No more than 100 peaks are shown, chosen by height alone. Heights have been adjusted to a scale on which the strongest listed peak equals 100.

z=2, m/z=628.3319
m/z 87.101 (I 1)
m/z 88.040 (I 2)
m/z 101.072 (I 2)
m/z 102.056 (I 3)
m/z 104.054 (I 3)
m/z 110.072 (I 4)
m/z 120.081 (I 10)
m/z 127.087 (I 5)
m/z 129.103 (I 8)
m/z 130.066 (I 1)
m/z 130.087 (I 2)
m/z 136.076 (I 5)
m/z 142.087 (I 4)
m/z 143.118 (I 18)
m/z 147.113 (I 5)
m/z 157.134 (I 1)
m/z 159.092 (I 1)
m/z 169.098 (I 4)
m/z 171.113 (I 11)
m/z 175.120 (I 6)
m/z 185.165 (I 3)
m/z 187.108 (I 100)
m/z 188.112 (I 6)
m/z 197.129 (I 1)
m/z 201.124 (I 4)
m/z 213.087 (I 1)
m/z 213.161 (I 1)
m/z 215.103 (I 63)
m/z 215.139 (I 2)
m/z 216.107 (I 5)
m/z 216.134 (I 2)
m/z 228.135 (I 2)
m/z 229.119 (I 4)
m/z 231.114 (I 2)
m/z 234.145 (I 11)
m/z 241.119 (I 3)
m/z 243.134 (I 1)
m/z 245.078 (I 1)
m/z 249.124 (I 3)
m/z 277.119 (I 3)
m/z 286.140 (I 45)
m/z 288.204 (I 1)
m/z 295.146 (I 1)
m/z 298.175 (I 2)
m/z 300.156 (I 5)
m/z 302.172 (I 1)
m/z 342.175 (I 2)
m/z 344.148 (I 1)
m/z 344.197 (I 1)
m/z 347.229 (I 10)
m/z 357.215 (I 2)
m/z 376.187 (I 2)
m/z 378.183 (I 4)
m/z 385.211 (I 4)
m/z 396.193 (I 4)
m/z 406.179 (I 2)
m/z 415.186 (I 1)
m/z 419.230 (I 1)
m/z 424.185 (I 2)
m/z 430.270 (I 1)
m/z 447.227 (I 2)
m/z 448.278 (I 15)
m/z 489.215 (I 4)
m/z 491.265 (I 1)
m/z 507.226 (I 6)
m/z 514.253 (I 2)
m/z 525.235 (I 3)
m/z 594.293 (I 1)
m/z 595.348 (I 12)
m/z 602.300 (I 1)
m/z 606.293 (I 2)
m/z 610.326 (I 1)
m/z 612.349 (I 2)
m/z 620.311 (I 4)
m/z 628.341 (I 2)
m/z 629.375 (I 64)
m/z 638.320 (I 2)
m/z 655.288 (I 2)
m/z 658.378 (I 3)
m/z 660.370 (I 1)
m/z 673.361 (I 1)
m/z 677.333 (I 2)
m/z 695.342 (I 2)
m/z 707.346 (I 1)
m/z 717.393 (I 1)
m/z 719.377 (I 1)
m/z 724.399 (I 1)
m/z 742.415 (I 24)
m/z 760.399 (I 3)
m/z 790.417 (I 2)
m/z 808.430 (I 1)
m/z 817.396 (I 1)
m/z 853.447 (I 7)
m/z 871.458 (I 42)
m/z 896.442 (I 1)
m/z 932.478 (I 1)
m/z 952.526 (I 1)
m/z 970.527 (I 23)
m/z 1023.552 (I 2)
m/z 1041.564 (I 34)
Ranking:
  DVAVEFFTLSK [very high]
Modifications: none
Calculated mass: 1254.6496 Da
Backbone bonds with an ion: 9 of 10
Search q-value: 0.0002
Observed mass: 1254.649 Da
Residues whose order the peaks leave open: D1-V2
Assignments:
147.11: y1
234.15: y2
347.23: y3
448.28: y4
595.35: y5
298.18: y5(2+)
742.42: y6
871.46: y7
970.53: y8
1041.56: y9
215.10: b2
286.14: b3
385.21: b4
514.25: b5
129.10: y1-H2O
130.09: y1-NH3
216.13: y2-H2O
430.27: y4-H2O
724.40: y6-H2O
853.45: y7-H2O
1023.55: y9-H2O
88.04: a1
187.11: a2
357.22: a4
143.12: int(VA-CO)
171.11: int(VA)
197.13: int(TL-H2O)
201.12: int(LS)
215.14: int(TL)
229.12: int(VE)
231.11: int(FT-H2O)
249.12: int(FT)
277.12: int(EF)
295.15: int(FF)
300.16: int(AVE)
302.17: int(TLS)
376.19: int(VEF)
378.18: int(FFT-H2O)
396.19: int(FFT)
406.18: int(EFF-H2O)
424.19: int(EFF)
447.23: int(AVEF)
525.24: int(EFFT)
102.06: imm. E
120.08: imm. F
188.11: a2 isotope
216.11: b2 isotope

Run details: The analysed material came from Enterobacter cloacae. The sample: strain: ATCC 23355; material: cell lysate; extract: streptavidin enrichment of click-labelled proteins. Protease for the digest: trypsin. These spectra were measured on Q Exactive Plus. These are deconvoluted peaks, so an ion of higher charge, the precursor included, can appear at its 1+ m/z.